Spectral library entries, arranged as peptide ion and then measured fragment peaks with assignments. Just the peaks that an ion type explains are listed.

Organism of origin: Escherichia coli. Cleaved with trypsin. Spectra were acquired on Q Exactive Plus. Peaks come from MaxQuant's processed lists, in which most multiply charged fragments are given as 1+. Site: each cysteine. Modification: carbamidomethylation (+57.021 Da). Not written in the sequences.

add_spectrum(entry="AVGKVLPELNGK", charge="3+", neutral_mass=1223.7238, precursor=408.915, peaks=[(143.118,100,"a2+"),(129.102,93,"y1-H2O+"),(657.361,56,"y6+"),(186.124,50,"y2-H2O+"),(329.182,24,"y6++"),(770.439,18,"y7+"),(171.112,18,"b2+"),(285.193,16,"internal VGK"),(147.113,13,"y1+"),(398.274,12,"internal GKVL"),(204.133,12,"y2+"),(560.297,12,"y5+"),(527.812,11,"y10++"),(431.259,9,"y4+"),(384.257,7,"internal VGKV"),(437.289,6,"b5-H2O+")])
Estimated confidence: 0.99